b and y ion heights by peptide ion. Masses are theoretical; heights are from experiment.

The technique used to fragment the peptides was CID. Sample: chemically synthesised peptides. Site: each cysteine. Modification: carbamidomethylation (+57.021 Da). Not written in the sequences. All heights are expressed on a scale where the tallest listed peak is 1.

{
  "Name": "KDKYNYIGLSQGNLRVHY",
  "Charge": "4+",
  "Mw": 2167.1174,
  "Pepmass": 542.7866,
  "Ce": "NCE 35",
  "peakList": {"622.331": [1.000, "y11++"], "678.873": [0.268, "y12++"], "680.681": [0.161, "y17+++"], "463.243": [0.121, "b7++"], "593.820": [0.115, "y10++"], "493.762": [0.074, "y8++"], "801.437": [0.074, "y6"], "925.478": [0.069, "b7"], "925.500": [0.069, "b16++"], "574.310": [0.065, "y4"], "401.222": [0.048, "y6++"], "532.279": [0.041, "b14+++"], "858.458": [0.040, "y7"], "406.701": [0.039, "b6++"], "429.733": [0.039, "y7++"], "649.330": [0.037, "b5"], "760.404": [0.037, "y13++"], "812.394": [0.036, "b6"], "617.336": [0.032, "b16+++"], "319.140": [0.031, "y2"], "642.339": [0.029, "y16+++"], "182.081": [0.027, "y1"], "418.208": [0.024, "y3"], "584.313": [0.023, "b15+++"], "437.563": [0.020, "b11+++"], "507.272": [0.019, "y13+++"], "372.224": [0.019, "b3"], "537.278": [0.019, "y9++"], "494.584": [0.018, "b13+++"], "684.351": [0.016, "b12++"], "535.287": [0.014, "b4"], "687.394": [0.013, "y5"], "244.129": [0.013, "b2"], "491.753": [0.012, "b8++"], "456.570": [0.011, "b12+++"], "396.216": [0.011, "y10+++"], "329.510": [0.010, "y8+++"], "599.641": [0.010, "y15+++"], "875.965": [0.010, "b15++"], "741.373": [0.009, "b13++"], "898.958": [0.009, "y15++"], "358.521": [0.008, "y9+++"], "548.295": [0.007, "b9++"], "415.223": [0.007, "y11+++"], "591.811": [0.007, "b10++"], "982.499": [0.006, "b8"], "817.426": [0.006, "y14++"], "797.915": [0.006, "b14++"], "1073.549": [0.005, "y9"], "986.517": [0.004, "y8"], "1095.583": [0.003, "b9"], "344.200": [0.003, "y5++"], "325.169": [0.003, "b5++"], "328.171": [0.003, "b8+++"], "268.147": [0.002, "b4++"], "217.115": [0.001, "b5+++"], "287.658": [0.001, "y4++"], "309.164": [0.001, "b7+++"], "286.824": [0.001, "y7+++"], "1243.654": [0.001, "y11"], "963.005": [0.001, "y16++"], "229.803": [0.001, "y5+++"], "179.101": [0.001, "b4+++"], "994.029": [0.001, "b17++"], "1182.615": [0.001, "b10"], "192.108": [0.001, "y4+++"]}
}

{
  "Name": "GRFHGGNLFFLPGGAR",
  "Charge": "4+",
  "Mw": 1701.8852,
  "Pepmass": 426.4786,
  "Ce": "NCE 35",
  "peakList": {"623.828": [1.000, "b11++"], "457.252": [0.678, "y5"], "229.130": [0.668, "y5++"], "567.286": [0.467, "b10++"], "378.526": [0.168, "b10+++"], "360.199": [0.112, "y4"], "493.751": [0.081, "b9++"], "285.672": [0.039, "y6++"], "361.198": [0.027, "b3"], "303.178": [0.023, "y3"], "329.503": [0.020, "b9+++"], "467.579": [0.018, "b13+++"], "448.572": [0.017, "b12+++"], "570.336": [0.016, "y6"], "420.217": [0.016, "b8++"], "359.206": [0.012, "y7++"], "717.404": [0.011, "y7"], "486.586": [0.006, "b14+++"], "497.261": [0.005, "y14+++"], "175.119": [0.004, "y1"], "498.257": [0.004, "b4"], "489.282": [0.003, "y9++"], "280.481": [0.003, "b8+++"], "546.303": [0.003, "y10++"], "555.279": [0.003, "b5"], "574.814": [0.003, "y11++"], "246.156": [0.002, "y2"], "214.130": [0.002, "b2"], "603.325": [0.002, "y12++"], "363.675": [0.002, "b7++"], "549.295": [0.002, "y15+++"], "612.300": [0.001, "b6"], "249.632": [0.001, "b4++"], "700.865": [0.001, "b13++"], "306.654": [0.001, "b6++"], "181.103": [0.001, "b3++"], "672.354": [0.001, "b12++"], "726.343": [0.001, "b7"], "166.757": [0.001, "b4+++"], "671.854": [0.001, "y13++"], "764.894": [0.001, "b15++"], "729.375": [0.001, "b14++"], "152.092": [0.001, "y3++"], "839.427": [0.001, "b8"], "986.495": [0.001, "b9"], "823.439": [0.001, "y15++"], "864.473": [0.001, "y8"]}
}

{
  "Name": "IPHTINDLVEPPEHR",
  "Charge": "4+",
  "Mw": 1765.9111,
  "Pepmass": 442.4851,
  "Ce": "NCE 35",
  "peakList": {"318.167": [1.000, "y5++"], "432.222": [0.692, "y7++"], "551.950": [0.439, "y14+++"], "396.206": [0.244, "b7++"], "546.278": [0.228, "y9++"], "635.326": [0.200, "y5"], "488.764": [0.193, "y8++"], "791.405": [0.179, "b7"], "603.299": [0.155, "y10++"], "566.803": [0.107, "b10++"], "538.273": [0.091, "y4"], "402.535": [0.085, "y10+++"], "221.114": [0.083, "y3++"], "562.335": [0.060, "b5"], "382.688": [0.059, "y6++"], "452.748": [0.059, "b8++"], "338.692": [0.057, "b6++"], "904.489": [0.056, "b8"], "326.179": [0.051, "y8+++"], "502.282": [0.049, "b9++"], "288.484": [0.037, "y7+++"], "211.144": [0.033, "b2"], "764.369": [0.033, "y6"], "312.178": [0.030, "y2"], "281.671": [0.027, "b5++"], "269.640": [0.026, "y4++"], "676.378": [0.026, "b6"], "364.521": [0.026, "y9+++"], "519.599": [0.025, "y13+++"], "449.251": [0.021, "b4"], "175.119": [0.019, "y1"], "348.203": [0.014, "b3"], "615.330": [0.013, "b11++"], "212.447": [0.011, "y5+++"], "710.365": [0.010, "y12++"], "225.129": [0.009, "b4++"], "1003.557": [0.009, "b9"], "863.437": [0.009, "y7"], "156.593": [0.008, "y2++"], "531.607": [0.007, "b14+++"], "728.378": [0.006, "b13++"], "663.856": [0.004, "b12++"], "255.461": [0.003, "y6+++"], "473.912": [0.002, "y12+++"], "147.745": [0.002, "y3+++"], "1132.600": [0.001, "b10"], "180.096": [0.001, "y4+++"], "778.894": [0.001, "y13++"], "976.521": [0.001, "y8"]}
}

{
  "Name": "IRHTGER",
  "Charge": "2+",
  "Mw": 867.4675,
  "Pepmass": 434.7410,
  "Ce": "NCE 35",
  "peakList": {"599.290": [1.000, "y5"], "694.363": [0.917, "b6"], "175.119": [0.645, "y1"], "407.251": [0.375, "b3"], "270.192": [0.331, "b2"], "462.231": [0.209, "y4"], "300.148": [0.202, "y5++"], "378.199": [0.199, "y6++"], "361.183": [0.199, "y3"], "347.685": [0.115, "b6++"], "565.320": [0.104, "b5"], "508.299": [0.050, "b4"], "304.162": [0.049, "y2"], "283.164": [0.038, "b5++"], "755.391": [0.031, "y6"]}
}

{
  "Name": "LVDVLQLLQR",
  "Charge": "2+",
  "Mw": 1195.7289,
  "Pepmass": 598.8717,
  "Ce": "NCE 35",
  "peakList": {"984.584": [1.000, "y8"], "657.404": [0.921, "y5"], "770.488": [0.827, "y6"], "894.566": [0.751, "b8"], "303.178": [0.613, "y2"], "416.262": [0.594, "y3"], "529.346": [0.565, "y4"], "781.482": [0.520, "b7"], "540.339": [0.496, "b5"], "1022.624": [0.427, "b9"], "427.255": [0.330, "b4"], "668.398": [0.313, "b6"], "328.187": [0.274, "b3"], "869.557": [0.158, "y7"], "213.160": [0.142, "b2"], "492.795": [0.089, "y8++"], "175.119": [0.066, "y1"], "542.330": [0.043, "y9++"], "329.206": [0.024, "y5++"], "385.748": [0.021, "y6++"], "1083.652": [0.009, "y9"], "435.282": [0.009, "y7++"]}
}

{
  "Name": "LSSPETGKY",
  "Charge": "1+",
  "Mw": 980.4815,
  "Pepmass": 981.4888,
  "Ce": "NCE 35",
  "peakList": {"694.341": [1.000, "y6"], "800.415": [0.514, "b8"], "781.373": [0.457, "y7"], "468.245": [0.300, "y4"], "597.288": [0.144, "y5"], "672.320": [0.091, "b7"], "310.176": [0.081, "y2"], "367.198": [0.070, "y3"], "615.298": [0.063, "b6"], "514.251": [0.061, "b5"], "385.208": [0.059, "b4"], "868.405": [0.057, "y8"], "288.155": [0.002, "b3"]}
}

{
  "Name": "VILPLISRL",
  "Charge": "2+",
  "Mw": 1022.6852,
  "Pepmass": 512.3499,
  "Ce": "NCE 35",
  "peakList": {"698.456": [1.000, "y6"], "406.274": [0.487, "y7++"], "213.160": [0.365, "b2"], "326.244": [0.332, "b3"], "811.540": [0.286, "y7"], "446.803": [0.215, "b8++"], "349.732": [0.204, "y6++"], "375.235": [0.049, "y3"], "488.319": [0.044, "y4"], "649.465": [0.036, "b6"], "601.403": [0.022, "y5"], "288.203": [0.020, "y2"], "536.381": [0.018, "b5"], "736.497": [0.014, "b7"], "892.598": [0.014, "b8"], "423.297": [0.008, "b4"], "924.624": [0.004, "y8"], "462.816": [0.003, "y8++"], "301.205": [0.003, "y5++"]}
}

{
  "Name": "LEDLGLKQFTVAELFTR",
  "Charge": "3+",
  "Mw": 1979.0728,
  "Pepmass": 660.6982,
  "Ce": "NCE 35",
  "peakList": {"736.399": [1.000, "y6"], "423.235": [0.718, "y3"], "779.430": [0.542, "b14++"], "536.319": [0.495, "y4"], "722.888": [0.479, "b13++"], "869.480": [0.443, "y15++"], "835.467": [0.315, "y7"], "641.350": [0.302, "b6"], "755.425": [0.241, "y13++"], "622.848": [0.226, "b11++"], "852.964": [0.176, "b15++"], "811.967": [0.147, "y14++"], "573.314": [0.127, "b10++"], "276.167": [0.121, "y2"], "936.515": [0.102, "y8"], "903.488": [0.100, "b16++"], "665.362": [0.097, "y5"], "358.161": [0.089, "b3"], "1145.620": [0.086, "b10"], "528.266": [0.085, "b5"], "726.914": [0.077, "y12++"], "670.372": [0.074, "y11++"], "418.237": [0.073, "y7++"], "471.245": [0.065, "b4"], "897.504": [0.060, "b8"], "243.134": [0.057, "b2"], "522.790": [0.050, "b9++"], "1044.572": [0.050, "b9"], "368.703": [0.050, "y6++"], "1244.688": [0.043, "b11"], "769.445": [0.043, "b7"], "468.761": [0.043, "y8++"], "934.002": [0.043, "y16++"], "542.295": [0.035, "y9++"], "1315.726": [0.021, "b12"], "1083.583": [0.020, "y9"], "606.325": [0.019, "y10++"], "449.256": [0.016, "b8++"], "385.226": [0.009, "b7++"], "333.184": [0.006, "y5++"], "1211.642": [0.004, "y10"], "1444.768": [0.003, "b13"]}
}

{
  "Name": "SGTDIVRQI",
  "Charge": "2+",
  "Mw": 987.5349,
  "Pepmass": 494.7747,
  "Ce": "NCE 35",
  "peakList": {"515.330": [1.000, "y4"], "416.262": [0.712, "y3"], "474.219": [0.484, "b5"], "729.389": [0.327, "b7"], "573.288": [0.276, "b6"], "628.414": [0.219, "y5"], "429.227": [0.210, "b8++"], "422.748": [0.190, "y7++"], "743.441": [0.183, "y6"], "361.135": [0.141, "b4"], "260.160": [0.118, "y2"], "857.448": [0.109, "b8"], "246.108": [0.054, "b3"], "451.259": [0.033, "y8++"], "844.489": [0.029, "y7"], "365.198": [0.025, "b7++"], "372.224": [0.022, "y6++"], "145.061": [0.007, "b2"], "258.169": [0.005, "y4++"], "901.510": [0.001, "y8"]}
}

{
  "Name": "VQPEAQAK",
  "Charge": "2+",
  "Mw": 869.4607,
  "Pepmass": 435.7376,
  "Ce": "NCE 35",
  "peakList": {"643.341": [1.000, "y6"], "228.134": [0.397, "b2"], "417.246": [0.064, "y4"], "322.174": [0.053, "y6++"], "525.267": [0.032, "b5"], "724.362": [0.026, "b7"], "147.113": [0.022, "y1"], "653.325": [0.021, "b6"], "386.203": [0.018, "y7++"], "546.288": [0.013, "y5"], "346.208": [0.007, "y3"], "454.230": [0.005, "b4"], "209.126": [0.002, "y4++"], "218.150": [0.002, "y2"], "771.400": [0.002, "y7"]}
}

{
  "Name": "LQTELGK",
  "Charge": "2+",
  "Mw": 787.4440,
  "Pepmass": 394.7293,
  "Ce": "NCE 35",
  "peakList": {"547.309": [1.000, "y5"], "242.150": [0.354, "b2"], "675.367": [0.109, "y6"], "338.187": [0.093, "y6++"], "317.218": [0.060, "y3"], "446.261": [0.041, "y4"], "147.113": [0.038, "y1"], "343.198": [0.036, "b3"], "204.134": [0.032, "y2"], "472.240": [0.017, "b4"], "585.324": [0.016, "b5"], "642.346": [0.013, "b6"], "274.158": [0.002, "y5++"]}
}

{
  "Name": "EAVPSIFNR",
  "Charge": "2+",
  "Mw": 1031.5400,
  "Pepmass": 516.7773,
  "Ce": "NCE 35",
  "peakList": {"367.203": [1.000, "y6++"], "733.399": [0.765, "y6"], "436.230": [0.205, "y3"], "300.155": [0.178, "b3"], "201.087": [0.109, "b2"], "416.737": [0.086, "y7++"], "549.314": [0.037, "y4"], "636.346": [0.033, "y5"], "289.162": [0.031, "y2"], "832.468": [0.022, "y7"], "597.324": [0.015, "b6"], "175.119": [0.006, "y1"], "397.208": [0.004, "b4"], "744.393": [0.004, "b7"], "452.256": [0.003, "y8++"], "484.240": [0.002, "b5"], "858.436": [0.001, "b8"], "903.505": [0.001, "y8"]}
}

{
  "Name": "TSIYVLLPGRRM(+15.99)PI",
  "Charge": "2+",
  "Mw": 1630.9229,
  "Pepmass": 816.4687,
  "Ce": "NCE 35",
  "peakList": {"677.387": [1.000, "b6"], "564.303": [0.687, "b5"], "790.471": [0.536, "b7"], "842.466": [0.535, "y7"], "1100.646": [0.513, "b10"], "1256.747": [0.373, "b11"], "750.921": [0.372, "b13++"], "465.234": [0.353, "b4"], "376.190": [0.346, "y3"], "745.414": [0.340, "y6"], "532.291": [0.281, "y4"], "955.551": [0.263, "y8"], "302.171": [0.244, "b3"], "665.887": [0.212, "y11++"], "1068.635": [0.202, "y9"], "478.279": [0.189, "y8++"], "584.355": [0.156, "y10++"], "534.821": [0.147, "y9++"], "722.429": [0.134, "y12++"], "765.945": [0.116, "y13++"], "421.737": [0.107, "y7++"], "944.545": [0.103, "b9"], "688.392": [0.082, "y5"], "1167.703": [0.065, "y10"], "229.155": [0.041, "y2"], "887.524": [0.037, "b8"], "1330.766": [0.012, "y11"], "1403.783": [0.009, "b12"], "1443.850": [0.005, "y12"]}
}

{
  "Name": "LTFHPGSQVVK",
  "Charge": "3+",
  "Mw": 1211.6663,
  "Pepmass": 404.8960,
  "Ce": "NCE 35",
  "peakList": {"499.775": [1.000, "y9++"], "550.298": [0.664, "y10++"], "357.711": [0.292, "y7++"], "714.414": [0.239, "y7"], "215.139": [0.173, "b2"], "426.240": [0.079, "y8++"], "370.690": [0.053, "b7++"], "484.253": [0.016, "b9++"], "147.113": [0.015, "y1"], "533.788": [0.012, "b10++"], "617.362": [0.010, "y6"], "434.719": [0.008, "b8++"], "250.137": [0.008, "b4++"], "560.340": [0.008, "y5"], "246.181": [0.006, "y2"], "345.250": [0.006, "y3"], "473.308": [0.005, "y4"], "362.207": [0.005, "b3"], "967.500": [0.003, "b9"], "851.473": [0.003, "y8"], "173.128": [0.002, "y3++"], "868.431": [0.002, "b8"], "596.319": [0.001, "b5"], "237.158": [0.001, "y4++"], "653.341": [0.001, "b6"], "309.184": [0.001, "y6++"], "998.542": [0.001, "y9"]}
}